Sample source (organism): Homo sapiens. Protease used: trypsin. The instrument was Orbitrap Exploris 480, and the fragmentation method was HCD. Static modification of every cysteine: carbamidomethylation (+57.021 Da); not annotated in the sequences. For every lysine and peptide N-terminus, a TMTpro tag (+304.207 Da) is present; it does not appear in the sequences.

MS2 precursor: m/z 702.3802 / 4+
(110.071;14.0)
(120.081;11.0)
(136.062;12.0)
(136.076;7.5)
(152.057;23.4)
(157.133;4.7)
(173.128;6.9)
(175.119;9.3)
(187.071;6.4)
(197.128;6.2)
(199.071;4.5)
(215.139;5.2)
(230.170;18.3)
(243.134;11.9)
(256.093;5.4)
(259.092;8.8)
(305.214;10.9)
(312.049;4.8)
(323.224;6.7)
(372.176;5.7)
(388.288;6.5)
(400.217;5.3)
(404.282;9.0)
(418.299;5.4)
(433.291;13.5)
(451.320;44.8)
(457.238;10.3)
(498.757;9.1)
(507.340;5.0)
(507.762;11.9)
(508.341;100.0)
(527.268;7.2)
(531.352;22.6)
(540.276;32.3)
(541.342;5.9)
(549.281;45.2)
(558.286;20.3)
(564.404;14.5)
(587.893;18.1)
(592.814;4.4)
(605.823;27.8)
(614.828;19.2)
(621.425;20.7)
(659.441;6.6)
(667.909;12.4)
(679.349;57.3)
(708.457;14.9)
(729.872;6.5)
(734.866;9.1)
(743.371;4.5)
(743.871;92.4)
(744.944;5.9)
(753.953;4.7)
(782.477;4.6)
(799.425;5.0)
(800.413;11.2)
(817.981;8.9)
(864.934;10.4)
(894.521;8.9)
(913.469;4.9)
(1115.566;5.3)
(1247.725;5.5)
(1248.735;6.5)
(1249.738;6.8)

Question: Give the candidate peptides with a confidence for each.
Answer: VHEENTTIEELEALGESLGK 0.99

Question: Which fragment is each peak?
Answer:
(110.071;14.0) [imm(H)]
(120.081;11.0) [?]
(136.062;12.0) [?]
(136.076;7.5) [?]
(152.057;23.4) [?]
(157.133;4.7) [?]
(173.128;6.9) [?]
(175.119;9.3) [?]
(187.071;6.4) [int. GE]
(197.128;6.2) [int. TI-H2O]
(199.071;4.5) [?]
(215.139;5.2) [int. TI]
(230.170;18.3) [?]
(243.134;11.9) [int. IE]
(256.093;5.4) [?]
(259.092;8.8) [int. EE]
(305.214;10.9) [cleaved tag]
(312.049;4.8) [?]
(323.224;6.7) [?]
(372.176;5.7) [int. IEE]
(388.288;6.5) [?]
(400.217;5.3) [b4++]
(404.282;9.0) [b1]
(418.299;5.4) [?]
(433.291;13.5) [?]
(451.320;44.8) [y1]
(457.238;10.3) [b5++]
(498.757;9.1) [b6-H2O++]
(507.340;5.0) [?]
(507.762;11.9) [b6++]
(508.341;100.0) [y2]
(527.268;7.2) [?]
(531.352;22.6) [?]
(540.276;32.3) [?]
(541.342;5.9) [b2]
(549.281;45.2) [b7-H2O++]
(558.286;20.3) [b7++]
(564.404;14.5) [?]
(587.893;18.1) [?]
(592.814;4.4) [?]
(605.823;27.8) [b8-H2O++]
(614.828;19.2) [b8++]
(621.425;20.7) [y3]
(659.441;6.6) [?]
(667.909;12.4) [?]
(679.349;57.3) [b9++]
(708.457;14.9) [y4]
(729.872;6.5) [?]
(734.866;9.1) [b10-H2O++]
(743.371;4.5) [?]
(743.871;92.4) [b10++]
(744.944;5.9) [?]
(753.953;4.7) [?]
(782.477;4.6) [?]
(799.425;5.0) [b4]
(800.413;11.2) [b11++]
(817.981;8.9) [?]
(864.934;10.4) [b12++]
(894.521;8.9) [y6]
(913.469;4.9) [b5]
(1115.566;5.3) [b7]
(1247.725;5.5) [?]
(1248.735;6.5) [?]
(1249.738;6.8) [?]

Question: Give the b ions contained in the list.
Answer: b1, b2, b4, b5, b6, b7, b8, b9, b10, b11 and b12.